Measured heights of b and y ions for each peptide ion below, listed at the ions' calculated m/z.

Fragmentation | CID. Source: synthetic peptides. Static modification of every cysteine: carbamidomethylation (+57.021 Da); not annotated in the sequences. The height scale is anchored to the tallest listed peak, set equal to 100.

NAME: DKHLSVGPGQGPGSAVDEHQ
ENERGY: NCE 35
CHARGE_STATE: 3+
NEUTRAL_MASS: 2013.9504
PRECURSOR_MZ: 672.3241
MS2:
  moz = 244.1292 ab = 7 assignment = b2
  moz = 284.1353 ab = 9 assignment = y2
  moz = 314.1403 ab = 1 assignment = y5++
  moz = 340.6899 ab = 10 assignment = b6++
  moz = 369.2007 ab = 2 assignment = b7++
  moz = 381.1881 ab = 4 assignment = b3
  moz = 413.1779 ab = 32 assignment = y3
  moz = 417.7271 ab = 5 assignment = b8++
  moz = 421.6856 ab = 1 assignment = y8++
  moz = 446.2378 ab = 4 assignment = b9++
  moz = 470.2120 ab = 41 assignment = y9++
  moz = 494.2722 ab = 30 assignment = b4
  moz = 498.7227 ab = 19 assignment = y10++
  moz = 510.2671 ab = 30 assignment = b10++
  moz = 528.2049 ab = 27 assignment = y4
  moz = 538.7778 ab = 31 assignment = b11++
  moz = 562.7520 ab = 3 assignment = y11++
  moz = 581.3042 ab = 22 assignment = b5
  moz = 587.3042 ab = 11 assignment = b12++
  moz = 591.2627 ab = 9 assignment = y12++
  moz = 615.8149 ab = 18 assignment = b13++
  moz = 627.2733 ab = 46 assignment = y5
  moz = 639.7891 ab = 51 assignment = y13++
  moz = 659.3309 ab = 47 assignment = b14++
  moz = 680.3726 ab = 38 assignment = b6
  moz = 694.8495 ab = 9 assignment = b15++
  moz = 698.3104 ab = 28 assignment = y6
  moz = 717.8340 ab = 28 assignment = y15++
  moz = 737.3940 ab = 20 assignment = b7
  moz = 744.3837 ab = 25 assignment = b16++
  moz = 761.3500 ab = 52 assignment = y16++
  moz = 785.3424 ab = 22 assignment = y7
  moz = 801.8972 ab = 100 assignment = b17++
  moz = 817.8921 ab = 19 assignment = y17++
  moz = 834.4468 ab = 7 assignment = b8
  moz = 842.3639 ab = 23 assignment = y8
  moz = 866.4185 ab = 29 assignment = b18++
  moz = 886.4215 ab = 46 assignment = y18++
  moz = 891.4683 ab = 12 assignment = b9
  moz = 934.9479 ab = 62 assignment = b19++
  moz = 939.4166 ab = 55 assignment = y9
  moz = 950.4690 ab = 2 assignment = y19++
  moz = 996.4381 ab = 50 assignment = y10
  moz = 1019.5269 ab = 25 assignment = b10
  moz = 1076.5483 ab = 23 assignment = b11
  moz = 1124.4967 ab = 1 assignment = y11
  moz = 1181.5182 ab = 3 assignment = y12
$$$$

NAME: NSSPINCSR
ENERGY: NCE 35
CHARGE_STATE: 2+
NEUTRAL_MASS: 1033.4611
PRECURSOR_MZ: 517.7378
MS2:
  moz = 175.1190 ab = 5 assignment = y1
  moz = 202.0822 ab = 37 assignment = b2
  moz = 262.1510 ab = 11 assignment = y2
  moz = 268.6159 ab = 1 assignment = y4++
  moz = 289.1143 ab = 24 assignment = b3
  moz = 325.1580 ab = 2 assignment = y5++
  moz = 373.6843 ab = 42 assignment = y6++
  moz = 386.1670 ab = 5 assignment = b4
  moz = 417.2003 ab = 88 assignment = y7++
  moz = 422.1816 ab = 16 assignment = y3
  moz = 460.7164 ab = 12 assignment = y8++
  moz = 499.2511 ab = 40 assignment = b5
  moz = 536.2245 ab = 29 assignment = y4
  moz = 613.2940 ab = 4 assignment = b6
  moz = 649.3086 ab = 6 assignment = y5
  moz = 746.3614 ab = 100 assignment = y6
  moz = 773.3246 ab = 3 assignment = b7
  moz = 833.3934 ab = 43 assignment = y7
  moz = 860.3567 ab = 3 assignment = b8
$$$$

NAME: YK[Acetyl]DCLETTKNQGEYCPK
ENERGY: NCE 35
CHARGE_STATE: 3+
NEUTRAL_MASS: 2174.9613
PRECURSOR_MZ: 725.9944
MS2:
  moz = 244.1656 ab = 2 assignment = y2
  moz = 334.1761 ab = 10 assignment = b2
  moz = 404.1962 ab = 2 assignment = y3
  moz = 449.2031 ab = 4 assignment = b3
  moz = 562.2637 ab = 4 assignment = y9++
  moz = 567.2595 ab = 6 assignment = y4
  moz = 609.2337 ab = 1 assignment = b4
  moz = 612.7875 ab = 3 assignment = y10++
  moz = 648.3005 ab = 2 assignment = b10++
  moz = 663.3113 ab = 11 assignment = y11++
  moz = 696.3021 ab = 2 assignment = y5
  moz = 712.3297 ab = 4 assignment = b11++
  moz = 753.3236 ab = 12 assignment = y6
  moz = 784.3747 ab = 6 assignment = y13++
  moz = 805.3618 ab = 1 assignment = b13++
  moz = 851.3604 ab = 4 assignment = b6
  moz = 864.3900 ab = 17 assignment = y14++
  moz = 881.3822 ab = 4 assignment = y7
  moz = 921.9035 ab = 100 assignment = y15++
  moz = 952.4081 ab = 2 assignment = b7
  moz = 995.4251 ab = 9 assignment = y8
  moz = 1006.9562 ab = 10 assignment = y16++
  moz = 1053.4557 ab = 2 assignment = b8
  moz = 1181.5507 ab = 1 assignment = b9
$$$$

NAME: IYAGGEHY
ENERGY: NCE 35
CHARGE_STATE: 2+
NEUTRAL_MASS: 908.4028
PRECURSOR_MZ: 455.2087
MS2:
  moz = 182.0812 ab = 4 assignment = y1
  moz = 277.1547 ab = 40 assignment = b2
  moz = 348.1918 ab = 9 assignment = b3
  moz = 364.6718 ab = 2 assignment = b7++
  moz = 398.6667 ab = 2 assignment = y7++
  moz = 405.2133 ab = 1 assignment = b4
  moz = 505.2041 ab = 3 assignment = y4
  moz = 562.2256 ab = 17 assignment = y5
  moz = 633.2627 ab = 100 assignment = y6
  moz = 728.3362 ab = 3 assignment = b7
  moz = 796.3260 ab = 8 assignment = y7
$$$$